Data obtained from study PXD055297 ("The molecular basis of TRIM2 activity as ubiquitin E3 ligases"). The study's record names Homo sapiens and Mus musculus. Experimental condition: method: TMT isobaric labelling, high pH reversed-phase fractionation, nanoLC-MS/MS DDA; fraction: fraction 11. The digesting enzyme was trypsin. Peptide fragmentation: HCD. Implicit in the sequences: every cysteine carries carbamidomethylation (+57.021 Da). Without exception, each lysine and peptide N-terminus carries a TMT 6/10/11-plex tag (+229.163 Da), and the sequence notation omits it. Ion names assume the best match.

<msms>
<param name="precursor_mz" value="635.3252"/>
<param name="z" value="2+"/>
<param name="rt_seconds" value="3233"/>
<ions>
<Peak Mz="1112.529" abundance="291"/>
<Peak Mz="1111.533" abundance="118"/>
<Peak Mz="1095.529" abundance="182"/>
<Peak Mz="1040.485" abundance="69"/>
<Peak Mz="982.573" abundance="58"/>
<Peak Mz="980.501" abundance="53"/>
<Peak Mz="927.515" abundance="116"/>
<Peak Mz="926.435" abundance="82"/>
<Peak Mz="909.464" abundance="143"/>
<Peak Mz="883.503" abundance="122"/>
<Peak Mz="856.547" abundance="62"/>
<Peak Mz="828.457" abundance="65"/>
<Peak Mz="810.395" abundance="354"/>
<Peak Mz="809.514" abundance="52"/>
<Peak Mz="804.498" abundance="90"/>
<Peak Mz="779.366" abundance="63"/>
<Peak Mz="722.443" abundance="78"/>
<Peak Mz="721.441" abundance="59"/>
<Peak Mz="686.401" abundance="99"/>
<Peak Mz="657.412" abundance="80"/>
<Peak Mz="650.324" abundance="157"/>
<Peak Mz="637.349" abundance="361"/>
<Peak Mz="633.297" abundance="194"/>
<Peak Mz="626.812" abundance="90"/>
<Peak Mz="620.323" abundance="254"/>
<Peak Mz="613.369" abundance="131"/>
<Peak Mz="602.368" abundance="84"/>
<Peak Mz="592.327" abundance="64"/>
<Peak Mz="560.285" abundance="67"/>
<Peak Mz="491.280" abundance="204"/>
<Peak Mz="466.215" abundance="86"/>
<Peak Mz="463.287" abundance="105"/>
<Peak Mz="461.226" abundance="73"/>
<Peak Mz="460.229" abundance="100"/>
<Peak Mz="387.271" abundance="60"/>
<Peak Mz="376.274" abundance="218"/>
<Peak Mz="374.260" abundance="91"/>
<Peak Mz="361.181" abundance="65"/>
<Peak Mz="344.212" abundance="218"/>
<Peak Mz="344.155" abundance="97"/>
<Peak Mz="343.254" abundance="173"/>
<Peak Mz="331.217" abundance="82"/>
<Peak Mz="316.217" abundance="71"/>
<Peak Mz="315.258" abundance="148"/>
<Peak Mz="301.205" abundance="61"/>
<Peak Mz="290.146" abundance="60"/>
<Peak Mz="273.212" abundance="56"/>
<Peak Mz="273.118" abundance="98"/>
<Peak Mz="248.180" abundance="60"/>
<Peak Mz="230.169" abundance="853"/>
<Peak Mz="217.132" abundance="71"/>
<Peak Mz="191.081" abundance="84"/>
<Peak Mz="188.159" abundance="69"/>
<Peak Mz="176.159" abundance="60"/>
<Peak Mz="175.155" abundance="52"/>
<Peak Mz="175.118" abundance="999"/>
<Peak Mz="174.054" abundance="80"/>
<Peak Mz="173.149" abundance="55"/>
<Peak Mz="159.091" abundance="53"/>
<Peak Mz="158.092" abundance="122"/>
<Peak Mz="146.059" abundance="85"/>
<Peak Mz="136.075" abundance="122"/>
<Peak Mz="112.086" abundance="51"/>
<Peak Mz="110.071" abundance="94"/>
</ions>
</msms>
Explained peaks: 175.118 = y1; 230.169 = tag ion; 810.395 = b4; 620.323 = b3; 344.212 = b1; 491.280 = b2; 633.297 = y5-NH3; 1095.529 = b7; 650.324 = y5; 909.464 = b5; 158.092 = y1-NH3; 463.287 = a2; 273.118 = y2-NH3; 344.155 = y3-NH3; 626.812 = precursor-NH3++; 926.435 = y7; 316.217 = a1; 361.181 = y3; 592.327 = a3; 779.366 = y6; 290.146 = y2; 159.091 = W immonium; 980.501 = b6; 112.086 = R-NH3 immonium
Top candidate: NFEW(kyn)VADR [highly likely]
Monoisotopic mass: 1268.6352 Da
Precursor error: +0.5 ppm
Intensity explained: 54%
Bonds covered: 7 of 7
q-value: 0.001
Species: Mus musculus
Measured neutral mass: 1268.636 Da